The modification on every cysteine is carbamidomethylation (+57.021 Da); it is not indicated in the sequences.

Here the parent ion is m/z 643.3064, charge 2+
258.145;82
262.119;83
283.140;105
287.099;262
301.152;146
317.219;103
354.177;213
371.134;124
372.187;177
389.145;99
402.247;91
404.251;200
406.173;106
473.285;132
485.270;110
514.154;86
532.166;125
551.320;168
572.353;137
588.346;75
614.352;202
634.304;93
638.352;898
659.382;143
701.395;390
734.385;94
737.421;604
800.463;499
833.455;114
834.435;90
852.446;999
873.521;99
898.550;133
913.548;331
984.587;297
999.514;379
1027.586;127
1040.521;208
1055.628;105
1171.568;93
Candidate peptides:
1) GDNFDVSFSGLK	99%
Modified residues: none | Chemical formula: C57H84N14O20 | Bond coverage: 7 of 11 | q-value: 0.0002 | Protein: tRNA N6-adenosine threonylcarbamoyltransferase (tsaD, Q1DAP3) | Protein positions: 203-214 | Taxon: Myxococcus xanthus | Neutral mass: 1284.598 Da | Order not fixed by the main ion series: G1-N3, G10-K12
Peak annotations:
258.15  internal SGL
262.12  internal NF
287.10  b3
317.22  y3
404.25  y4
532.17  b5-NH3
551.32  y5
634.30  precursor-H2O++
638.35  y6
737.42  y7
834.44  y8-H2O
852.45  y8
999.51  y9

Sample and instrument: Origin (species): Myxococcus xanthus DK 1622. The sample: strain: DK1622 background; material: cells. Digestion: trypsin. Peptides were fragmented with HCD and the spectra were recorded on Orbitrap Exploris 480.